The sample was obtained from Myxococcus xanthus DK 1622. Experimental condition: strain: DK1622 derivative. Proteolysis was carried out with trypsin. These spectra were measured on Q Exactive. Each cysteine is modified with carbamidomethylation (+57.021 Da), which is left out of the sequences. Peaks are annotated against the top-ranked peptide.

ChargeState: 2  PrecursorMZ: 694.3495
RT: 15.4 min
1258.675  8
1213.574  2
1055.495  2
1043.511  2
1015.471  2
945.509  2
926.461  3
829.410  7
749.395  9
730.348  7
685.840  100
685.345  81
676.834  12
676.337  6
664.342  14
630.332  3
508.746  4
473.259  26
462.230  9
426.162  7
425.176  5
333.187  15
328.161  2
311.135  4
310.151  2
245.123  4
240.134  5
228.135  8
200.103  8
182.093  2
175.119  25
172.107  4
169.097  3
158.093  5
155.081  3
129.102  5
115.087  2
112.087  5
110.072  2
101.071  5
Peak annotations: precursor-NH3(2+) = 685.840; precursor-H2O(2+) = 685.345; y8(2+) = 473.259; y1 = 175.119; y3 = 333.187; y4 = 462.230; b2 = 200.103; y6-NH3 = 730.348; b4-NH3 = 426.162; y7-NH3 = 829.410; a1 = 101.071; y1-NH3 = 158.093; imm R-NH3 = 112.087; b4-H2O = 425.176; y2-NH3 = 245.123; a2 = 172.107; b3-NH3 = 311.135; b8 = 926.461; y9-NH3 = 1043.511; b11 = 1213.574; b2-H2O = 182.093; b3-H2O = 310.151; y8 = 945.509; b3 = 328.161
First choice: QAQDVVREEASR (99%)
Modified residues: none | Elemental formula: C55H94N20O22 | Precursor mass error: -0.5 ppm | Matched intensity: 79% | Backbone bonds with an ion: 6 of 11 | Source protein: Small ribosomal subunit protein uS2 (rpsB, Q1D1H9) | Neutral mass: 1386.684 Da | Order taken from the database: Q1-A2, V5-E8, A10-S11